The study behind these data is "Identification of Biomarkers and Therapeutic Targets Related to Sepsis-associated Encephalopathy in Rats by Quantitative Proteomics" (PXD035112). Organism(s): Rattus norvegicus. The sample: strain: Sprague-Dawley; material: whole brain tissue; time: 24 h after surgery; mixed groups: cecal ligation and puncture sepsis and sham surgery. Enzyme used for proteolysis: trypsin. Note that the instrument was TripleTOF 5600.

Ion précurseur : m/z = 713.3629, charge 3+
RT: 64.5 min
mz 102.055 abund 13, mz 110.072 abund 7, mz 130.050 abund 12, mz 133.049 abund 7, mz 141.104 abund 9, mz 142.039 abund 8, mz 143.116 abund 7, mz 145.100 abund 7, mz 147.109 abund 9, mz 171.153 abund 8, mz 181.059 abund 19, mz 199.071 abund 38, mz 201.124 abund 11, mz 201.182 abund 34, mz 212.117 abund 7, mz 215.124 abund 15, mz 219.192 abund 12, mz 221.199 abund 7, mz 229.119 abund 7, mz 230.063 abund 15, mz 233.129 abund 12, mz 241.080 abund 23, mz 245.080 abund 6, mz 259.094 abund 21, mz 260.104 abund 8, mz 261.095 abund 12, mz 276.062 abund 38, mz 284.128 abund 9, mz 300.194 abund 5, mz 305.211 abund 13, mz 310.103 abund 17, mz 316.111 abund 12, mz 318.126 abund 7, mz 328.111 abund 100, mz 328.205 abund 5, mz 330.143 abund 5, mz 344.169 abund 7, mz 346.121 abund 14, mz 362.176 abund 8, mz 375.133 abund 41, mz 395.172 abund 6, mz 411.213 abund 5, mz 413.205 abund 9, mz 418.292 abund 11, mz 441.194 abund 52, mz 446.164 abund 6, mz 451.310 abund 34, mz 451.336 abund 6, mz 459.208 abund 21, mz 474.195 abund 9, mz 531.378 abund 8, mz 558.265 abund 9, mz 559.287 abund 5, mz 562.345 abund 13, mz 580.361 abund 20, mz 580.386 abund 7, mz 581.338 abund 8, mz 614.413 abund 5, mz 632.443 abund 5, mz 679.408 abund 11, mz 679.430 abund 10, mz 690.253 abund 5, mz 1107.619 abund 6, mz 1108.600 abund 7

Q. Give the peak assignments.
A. y2 = 580.36, y3 = 679.43, y7 = 1107.62, b1 = 130.05, b2 = 259.09, b3 = 346.12, b4 = 459.21, y2-18 = 562.35, b2-18 = 241.08, b3-18 = 328.11, b4-18 = 441.19, a1 = 102.06, a3 = 318.13, internal-SLV = 300.19, internal-AED = 316.11, internal-VC(+57.02)D = 375.13, whole tag = 305.21

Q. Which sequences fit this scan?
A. (+42.01)-SESLVVC(+57.02)DVAEDLVEK(+304.21)
Assignment confidence: high

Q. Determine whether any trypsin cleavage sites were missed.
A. Zero missed sites.